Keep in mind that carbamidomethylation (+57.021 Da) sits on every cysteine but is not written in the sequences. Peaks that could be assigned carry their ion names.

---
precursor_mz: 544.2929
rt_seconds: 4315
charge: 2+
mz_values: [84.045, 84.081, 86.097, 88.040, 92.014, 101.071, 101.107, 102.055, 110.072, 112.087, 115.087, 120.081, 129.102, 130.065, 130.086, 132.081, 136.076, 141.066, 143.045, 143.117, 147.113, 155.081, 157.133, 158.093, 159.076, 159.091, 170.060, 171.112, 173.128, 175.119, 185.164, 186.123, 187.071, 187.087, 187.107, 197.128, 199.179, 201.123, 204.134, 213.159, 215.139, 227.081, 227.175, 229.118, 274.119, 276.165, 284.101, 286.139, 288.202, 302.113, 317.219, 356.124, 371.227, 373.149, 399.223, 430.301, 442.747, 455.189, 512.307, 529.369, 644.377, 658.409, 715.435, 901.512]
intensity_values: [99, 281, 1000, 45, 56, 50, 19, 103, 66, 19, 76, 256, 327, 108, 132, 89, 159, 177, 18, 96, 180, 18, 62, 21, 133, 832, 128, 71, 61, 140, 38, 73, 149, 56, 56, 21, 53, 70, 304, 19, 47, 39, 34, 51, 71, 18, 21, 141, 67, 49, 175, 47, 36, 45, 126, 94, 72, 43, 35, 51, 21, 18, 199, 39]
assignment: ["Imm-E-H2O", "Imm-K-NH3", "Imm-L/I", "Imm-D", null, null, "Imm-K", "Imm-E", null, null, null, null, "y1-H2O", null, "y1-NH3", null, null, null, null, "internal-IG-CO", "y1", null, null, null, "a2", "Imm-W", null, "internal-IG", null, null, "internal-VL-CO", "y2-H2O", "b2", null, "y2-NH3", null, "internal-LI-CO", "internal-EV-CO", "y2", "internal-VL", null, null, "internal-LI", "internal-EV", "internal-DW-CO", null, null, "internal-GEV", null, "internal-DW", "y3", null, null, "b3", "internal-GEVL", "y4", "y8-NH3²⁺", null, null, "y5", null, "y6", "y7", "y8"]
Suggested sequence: ADWGEVLIGK, secure
Mods: none; Molecular formula: C50H78N12O15; Error: +0.3 ppm; Share of listed intensity explained: 73%; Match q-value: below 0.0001; Measured neutral mass: 1086.571 Da; Order not fixed by the main ion series: A1-D2

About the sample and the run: Digestion of the proteins employed trypsin. Analysis was carried out on Q Exactive.